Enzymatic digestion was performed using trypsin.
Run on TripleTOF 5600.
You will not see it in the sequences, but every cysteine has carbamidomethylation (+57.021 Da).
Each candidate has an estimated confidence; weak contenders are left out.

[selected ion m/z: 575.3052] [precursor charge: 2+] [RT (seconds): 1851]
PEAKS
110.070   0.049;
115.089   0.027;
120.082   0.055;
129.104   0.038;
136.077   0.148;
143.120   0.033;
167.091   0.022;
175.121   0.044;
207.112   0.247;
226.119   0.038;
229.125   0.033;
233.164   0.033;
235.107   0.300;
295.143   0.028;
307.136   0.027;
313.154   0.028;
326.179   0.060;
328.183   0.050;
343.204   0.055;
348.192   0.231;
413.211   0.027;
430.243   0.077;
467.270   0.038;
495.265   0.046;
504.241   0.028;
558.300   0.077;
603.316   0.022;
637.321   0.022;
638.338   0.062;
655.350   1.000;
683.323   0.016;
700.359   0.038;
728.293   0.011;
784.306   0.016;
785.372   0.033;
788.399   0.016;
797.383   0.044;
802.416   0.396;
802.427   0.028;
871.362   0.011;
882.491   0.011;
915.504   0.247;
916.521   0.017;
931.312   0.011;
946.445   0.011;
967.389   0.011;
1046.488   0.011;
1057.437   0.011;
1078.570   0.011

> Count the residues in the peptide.
Residues: 10.

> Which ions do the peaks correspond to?
175.121 (y1), 343.204 (y3), 430.243 (y4), 558.300 (y5), 655.350 (y6), 328.183 (y6++), 802.416 (y7), 915.504 (y8), 1078.570 (y9), 235.107 (b2), 348.192 (b3), 495.265 (b4), 229.125 (y2-NH3), 326.179 (y3-NH3), 413.211 (y4-NH3), 638.338 (y6-NH3), 207.112 (a2), 226.119 (PQ internal), 120.082 (immonium F), 136.077 (immonium Y)

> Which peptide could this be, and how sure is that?
AYLFPQSPAR
ID confidence: 99%